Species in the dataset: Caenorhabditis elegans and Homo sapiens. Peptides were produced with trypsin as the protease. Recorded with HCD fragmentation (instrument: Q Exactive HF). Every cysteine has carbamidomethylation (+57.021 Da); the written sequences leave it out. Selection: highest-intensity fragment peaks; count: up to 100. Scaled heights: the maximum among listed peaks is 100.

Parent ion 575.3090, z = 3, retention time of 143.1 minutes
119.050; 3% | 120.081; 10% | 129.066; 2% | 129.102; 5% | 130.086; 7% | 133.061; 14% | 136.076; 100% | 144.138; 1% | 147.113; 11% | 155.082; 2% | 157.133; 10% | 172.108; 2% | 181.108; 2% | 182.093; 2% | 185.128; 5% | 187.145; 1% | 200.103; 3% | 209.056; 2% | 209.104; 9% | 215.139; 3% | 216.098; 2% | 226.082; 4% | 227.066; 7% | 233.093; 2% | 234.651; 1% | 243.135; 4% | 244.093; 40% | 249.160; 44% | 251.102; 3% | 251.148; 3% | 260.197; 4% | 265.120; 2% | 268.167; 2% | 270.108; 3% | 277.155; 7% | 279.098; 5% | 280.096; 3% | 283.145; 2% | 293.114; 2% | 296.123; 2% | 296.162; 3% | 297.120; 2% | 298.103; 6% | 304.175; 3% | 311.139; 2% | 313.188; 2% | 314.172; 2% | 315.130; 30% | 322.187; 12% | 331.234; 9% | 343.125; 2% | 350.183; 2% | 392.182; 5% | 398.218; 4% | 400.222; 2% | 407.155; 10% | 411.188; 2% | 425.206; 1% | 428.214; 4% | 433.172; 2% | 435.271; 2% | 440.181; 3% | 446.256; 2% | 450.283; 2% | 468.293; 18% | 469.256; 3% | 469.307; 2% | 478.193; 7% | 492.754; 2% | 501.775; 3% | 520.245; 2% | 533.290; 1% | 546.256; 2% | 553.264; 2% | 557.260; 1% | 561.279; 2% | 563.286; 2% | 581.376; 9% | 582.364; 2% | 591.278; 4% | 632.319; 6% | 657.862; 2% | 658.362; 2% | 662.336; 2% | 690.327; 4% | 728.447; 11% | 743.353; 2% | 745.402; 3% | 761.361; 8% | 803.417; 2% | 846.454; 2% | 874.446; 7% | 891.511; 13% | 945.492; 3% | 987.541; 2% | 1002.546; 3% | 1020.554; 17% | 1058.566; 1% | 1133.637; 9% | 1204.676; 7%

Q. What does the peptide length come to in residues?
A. Peptide length = 14 residues.

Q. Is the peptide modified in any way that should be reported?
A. No, there is none to report.

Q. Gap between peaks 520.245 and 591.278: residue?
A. They sit 71.033 apart, and that matches alanine (A) (residue mass 71.037).

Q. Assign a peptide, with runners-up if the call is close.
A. LYDQAIEYFLHAIK
Confidence in the match: high

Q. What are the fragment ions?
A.
mz,ion
120.081,imm F
129.102,y1-H2O
130.086,y1-NH3
136.076,imm Y
147.113,y1
157.133,internal AI-CO
172.108,internal QA-CO
181.108,internal HA-CO
185.128,internal AI
200.103,internal QA
209.104,internal HA
215.139,internal IE-CO
216.098,internal DQ-CO
234.651,y4^2
243.135,internal IE
244.093,internal DQ
249.160,a2
251.102,internal YD-CO
251.148,internal LH
260.197,y2
265.120,internal EY-CO
277.155,b2
279.098,internal YD
283.145,internal YF-CO
293.114,internal EY
296.162,internal AIE-H2O
311.139,internal YF
313.188,internal QAI
314.172,internal AIE
315.130,internal DQA
322.187,internal LHA
331.234,y3
392.182,b3
398.218,internal FLH
407.155,internal YDQ
428.214,internal DQAI
435.271,internal LHAI
440.181,internal EYF
446.256,y7^2
450.283,y4-H2O
468.293,y4
469.256,internal FLHA
478.193,internal YDQA
501.775,y8-H2O^2
520.245,b4
553.264,internal IEYF
561.279,internal YFLH
563.286,a5
581.376,y5
591.278,b5
657.862,y11-H2O^2
658.362,y11-NH3^2
728.447,y6
891.511,y7
1002.546,y8-H2O
1020.554,y8
1133.637,y9
1204.676,y10

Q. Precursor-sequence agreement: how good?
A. Computed m/z 575.3066, giving +4.1 ppm error.